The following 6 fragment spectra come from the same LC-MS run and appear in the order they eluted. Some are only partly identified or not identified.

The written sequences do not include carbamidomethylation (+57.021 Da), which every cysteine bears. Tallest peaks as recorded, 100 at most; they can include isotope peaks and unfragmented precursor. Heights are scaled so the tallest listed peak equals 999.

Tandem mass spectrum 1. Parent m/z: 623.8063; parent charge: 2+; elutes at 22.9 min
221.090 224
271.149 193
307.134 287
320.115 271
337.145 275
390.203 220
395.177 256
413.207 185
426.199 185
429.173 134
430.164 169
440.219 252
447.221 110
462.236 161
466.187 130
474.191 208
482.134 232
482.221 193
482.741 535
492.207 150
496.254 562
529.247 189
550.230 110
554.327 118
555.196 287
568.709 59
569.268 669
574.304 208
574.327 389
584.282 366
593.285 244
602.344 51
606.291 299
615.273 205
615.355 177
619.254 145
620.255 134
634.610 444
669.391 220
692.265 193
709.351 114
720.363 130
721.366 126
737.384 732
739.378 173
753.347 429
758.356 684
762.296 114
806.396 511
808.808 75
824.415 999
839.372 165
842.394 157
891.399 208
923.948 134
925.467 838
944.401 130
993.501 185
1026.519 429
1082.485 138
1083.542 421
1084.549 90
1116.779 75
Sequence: YGTTSYIANQ(+0.98)K
How sure: 0.50
Alternatives: YGTTSYIAN(+0.98)QK - 0.40
Positional isomers that this scan does not fully resolve.
Identified fragments for the first candidate: 221.090 b2 | 390.203 y3 | 462.236 int(YIAN) | 492.207 b5-H2O | 574.327 y5 | 720.363 y6-NH3 | 737.384 y6 | 806.396 y7-H2O | 824.415 y7 | 925.467 y8 | 1026.519 y9 | 1082.485 b10-H2O | 1083.542 y10 | 1084.549 y10 13C

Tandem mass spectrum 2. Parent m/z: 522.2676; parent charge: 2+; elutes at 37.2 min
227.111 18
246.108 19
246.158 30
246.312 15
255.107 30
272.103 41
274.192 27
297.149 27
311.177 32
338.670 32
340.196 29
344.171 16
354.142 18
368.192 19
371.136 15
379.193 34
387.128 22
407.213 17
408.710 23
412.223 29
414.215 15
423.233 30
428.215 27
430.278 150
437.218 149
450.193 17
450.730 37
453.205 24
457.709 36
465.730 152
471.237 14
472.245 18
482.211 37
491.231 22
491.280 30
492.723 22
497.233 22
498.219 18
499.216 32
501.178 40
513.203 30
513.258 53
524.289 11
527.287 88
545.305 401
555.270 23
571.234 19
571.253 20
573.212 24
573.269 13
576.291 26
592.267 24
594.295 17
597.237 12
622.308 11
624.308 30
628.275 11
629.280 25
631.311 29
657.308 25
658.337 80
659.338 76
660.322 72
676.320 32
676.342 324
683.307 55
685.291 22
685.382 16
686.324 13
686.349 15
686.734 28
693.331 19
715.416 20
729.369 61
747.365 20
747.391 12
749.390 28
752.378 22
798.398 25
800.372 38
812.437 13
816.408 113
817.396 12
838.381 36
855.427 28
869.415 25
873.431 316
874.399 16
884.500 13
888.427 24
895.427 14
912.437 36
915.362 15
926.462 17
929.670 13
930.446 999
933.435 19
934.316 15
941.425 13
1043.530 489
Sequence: unassigned

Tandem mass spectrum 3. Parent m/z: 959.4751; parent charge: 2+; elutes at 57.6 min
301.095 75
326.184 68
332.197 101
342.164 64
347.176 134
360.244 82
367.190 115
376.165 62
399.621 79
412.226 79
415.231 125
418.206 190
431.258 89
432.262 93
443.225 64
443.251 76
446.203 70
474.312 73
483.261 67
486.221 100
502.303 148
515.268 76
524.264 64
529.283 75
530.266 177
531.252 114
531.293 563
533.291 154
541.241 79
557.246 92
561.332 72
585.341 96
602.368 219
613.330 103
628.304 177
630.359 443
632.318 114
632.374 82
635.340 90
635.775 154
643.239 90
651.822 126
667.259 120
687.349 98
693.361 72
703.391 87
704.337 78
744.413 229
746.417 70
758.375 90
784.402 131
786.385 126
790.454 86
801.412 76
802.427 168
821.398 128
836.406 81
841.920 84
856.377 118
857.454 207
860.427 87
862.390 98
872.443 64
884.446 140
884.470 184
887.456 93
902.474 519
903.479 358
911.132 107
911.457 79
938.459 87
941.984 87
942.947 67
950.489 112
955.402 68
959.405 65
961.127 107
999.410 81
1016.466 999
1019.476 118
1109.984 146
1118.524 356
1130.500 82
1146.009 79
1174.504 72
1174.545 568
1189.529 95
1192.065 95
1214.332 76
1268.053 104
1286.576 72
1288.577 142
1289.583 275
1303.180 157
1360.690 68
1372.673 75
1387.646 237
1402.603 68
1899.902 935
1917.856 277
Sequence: AQFALVNGTPGGTSSYGYK
How sure: 0.99
Alternatives: -
Chemical formula: C86H128N22O28 | Mass error: +4.6 ppm | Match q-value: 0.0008 | Organism: Flavobacterium johnsoniae | Cleavage: one end was not made by the enzyme | Order not shown by the fragments: A1-F3, P10-G11, G12-T13, G17-K19
Identified fragments: 332.197 int(FAL) | 347.176 b3 | 367.190 y3 | 418.206 b4 | 530.266 y4 | 531.293 b5 | 602.368 a6 | 613.330 b6-NH3 | 630.359 b6 | 635.775 y13-H2O²⁺ | 704.337 y6 | 744.413 b7 | 784.402 b8-NH3 | 786.385 y16²⁺ | 801.412 b8 | 862.390 y8 | 884.470 b9-H2O | 902.474 b9 | 903.479 b9 13C | 1016.466 y10 | 1174.545 y12 | 1288.577 y13 | 1387.646 y14

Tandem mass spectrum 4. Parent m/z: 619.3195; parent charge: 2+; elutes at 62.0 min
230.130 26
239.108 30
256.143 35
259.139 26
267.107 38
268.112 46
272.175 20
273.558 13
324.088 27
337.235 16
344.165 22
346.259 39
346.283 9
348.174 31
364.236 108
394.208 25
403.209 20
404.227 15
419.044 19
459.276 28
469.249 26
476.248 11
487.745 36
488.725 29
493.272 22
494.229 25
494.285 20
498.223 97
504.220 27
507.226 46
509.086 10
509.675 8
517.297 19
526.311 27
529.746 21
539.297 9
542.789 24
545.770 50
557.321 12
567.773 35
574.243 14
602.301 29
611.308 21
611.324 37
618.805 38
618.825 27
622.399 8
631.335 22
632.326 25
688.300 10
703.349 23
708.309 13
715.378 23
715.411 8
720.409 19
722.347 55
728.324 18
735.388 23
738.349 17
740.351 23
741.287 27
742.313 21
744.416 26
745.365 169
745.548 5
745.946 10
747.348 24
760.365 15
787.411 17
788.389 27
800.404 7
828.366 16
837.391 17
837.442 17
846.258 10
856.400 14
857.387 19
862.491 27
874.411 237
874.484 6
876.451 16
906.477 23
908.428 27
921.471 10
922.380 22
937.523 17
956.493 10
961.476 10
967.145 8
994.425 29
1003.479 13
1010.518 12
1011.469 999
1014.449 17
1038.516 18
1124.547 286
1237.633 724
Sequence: ILHENDLMPR
How sure: 0.99
Alternatives: -
Chemical formula: C53H88N16O16S | Mass error: -3.3 ppm | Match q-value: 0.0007 | Cleavage: one end was not made by the enzyme | Order not shown by the fragments: P9-R10
Identified fragments: 267.107 int(HE) | 272.175 y2 | 364.236 b3 | 403.209 y3 | 493.272 b4 | 631.335 y5 | 722.347 b6 | 745.365 y6 | 856.400 y7-H2O | 857.387 y7-NH3 | 874.411 y7 | 994.425 y8-NH3 | 1011.469 y8 | 1124.547 y9 | 1237.633 p

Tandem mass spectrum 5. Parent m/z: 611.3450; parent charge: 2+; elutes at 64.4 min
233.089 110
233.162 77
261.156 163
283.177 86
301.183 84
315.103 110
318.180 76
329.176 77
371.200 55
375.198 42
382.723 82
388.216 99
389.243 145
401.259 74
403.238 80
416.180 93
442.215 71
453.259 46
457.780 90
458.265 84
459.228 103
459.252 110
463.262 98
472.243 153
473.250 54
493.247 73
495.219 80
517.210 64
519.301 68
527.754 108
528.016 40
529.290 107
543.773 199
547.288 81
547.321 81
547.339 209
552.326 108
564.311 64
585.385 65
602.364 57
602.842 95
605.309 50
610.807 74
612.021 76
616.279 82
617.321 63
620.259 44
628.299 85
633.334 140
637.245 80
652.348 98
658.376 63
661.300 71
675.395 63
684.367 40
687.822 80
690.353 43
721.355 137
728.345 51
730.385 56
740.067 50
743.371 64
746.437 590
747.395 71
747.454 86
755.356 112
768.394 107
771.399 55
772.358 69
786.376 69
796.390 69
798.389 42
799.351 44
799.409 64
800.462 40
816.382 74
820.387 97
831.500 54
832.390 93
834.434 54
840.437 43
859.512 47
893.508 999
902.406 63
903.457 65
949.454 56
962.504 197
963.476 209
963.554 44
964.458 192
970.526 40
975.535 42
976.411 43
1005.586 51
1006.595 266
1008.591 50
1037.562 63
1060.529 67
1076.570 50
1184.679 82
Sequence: NTLFAQSISLK
How sure: 0.99
Alternatives: -
Chemical formula: C55H92N14O17 | Mass error: -0.9 ppm | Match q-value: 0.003 | Organism: Flavobacterium johnsoniae | Cleavage: one end was not made by the enzyme | Order not shown by the fragments: N1-T2, S7-S9, L10-K11
Identified fragments: 301.183 a3 | 329.176 b3 | 459.228 b4-NH3 | 547.288 b5 | 547.339 y5 | 602.842 p-NH3²⁺ | 658.376 y6-NH3 | 675.395 y6 | 746.437 y7 | 893.508 y8 | 962.504 b9 | 1006.595 y9

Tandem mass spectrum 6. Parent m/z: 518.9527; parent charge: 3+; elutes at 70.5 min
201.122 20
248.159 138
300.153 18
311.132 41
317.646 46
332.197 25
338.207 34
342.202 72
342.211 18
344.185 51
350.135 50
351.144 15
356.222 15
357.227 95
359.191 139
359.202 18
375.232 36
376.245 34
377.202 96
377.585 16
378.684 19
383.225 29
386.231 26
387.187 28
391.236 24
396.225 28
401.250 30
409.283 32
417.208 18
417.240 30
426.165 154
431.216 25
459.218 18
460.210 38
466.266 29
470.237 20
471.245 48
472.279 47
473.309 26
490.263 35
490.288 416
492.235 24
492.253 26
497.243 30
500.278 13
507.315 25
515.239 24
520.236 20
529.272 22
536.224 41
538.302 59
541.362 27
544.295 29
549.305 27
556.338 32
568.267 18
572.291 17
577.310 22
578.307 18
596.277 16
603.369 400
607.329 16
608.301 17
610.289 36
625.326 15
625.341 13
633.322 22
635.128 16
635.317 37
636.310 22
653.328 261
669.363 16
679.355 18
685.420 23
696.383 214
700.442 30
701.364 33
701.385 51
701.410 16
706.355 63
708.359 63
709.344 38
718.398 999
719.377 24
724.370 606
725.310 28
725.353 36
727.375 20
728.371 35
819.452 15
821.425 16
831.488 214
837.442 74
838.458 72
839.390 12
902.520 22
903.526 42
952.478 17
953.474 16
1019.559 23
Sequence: KVFYDAIDIIETK
How sure: 0.99
Alternatives: -
Chemical formula: C73H115N15O22 | Mass error: +1.4 ppm | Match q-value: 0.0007 | Organism: Flavobacterium johnsoniae | Cleavage: one end was not made by the enzyme | Order not shown by the fragments: K1-F3, T12-K13
Identified fragments: 248.159 y2 | 300.153 int(DAI) | 342.202 int(IDI) | 350.135 int(YDA) | 357.227 b3-H2O | 359.191 y3-H2O | 375.232 b3 | 377.202 y3 | 426.165 int(FYD) | 471.245 int(DIIE) | 472.279 y4-H2O | 490.288 y4 | 500.278 y9-H2O²⁺ | 538.302 b4 | 603.369 y5 | 635.317 b5-H2O | 636.310 b5-NH3 | 653.328 b5 | 701.364 y6-NH3 | 706.355 b6-H2O | 718.398 y6 | 724.370 b6 | 819.452 b7-H2O | 831.488 y7 | 837.442 b7 | 902.520 y8 | 952.478 b8 | 953.474 b8 13C

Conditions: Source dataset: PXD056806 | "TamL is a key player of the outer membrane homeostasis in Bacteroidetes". The sample material stems from Flavobacterium johnsoniae. The study asks what the TamA-like lipoprotein TamL does in the Bacteroidota Flavobacterium johnsoniae, using an IPTG-controlled TamL depletion strain. Cells were grown with IPTG (TamL expressed) or without it (TamL depleted), and outer membrane fractions and outer membrane vesicles were compared by label-free proteomics, with lipidomics and pull-downs as further analyses. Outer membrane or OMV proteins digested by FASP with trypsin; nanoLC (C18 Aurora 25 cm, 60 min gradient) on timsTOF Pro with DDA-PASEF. Experimental condition: medium: CYE medium. Proteolytic enzyme: trypsin. Data acquired on timsTOF Pro.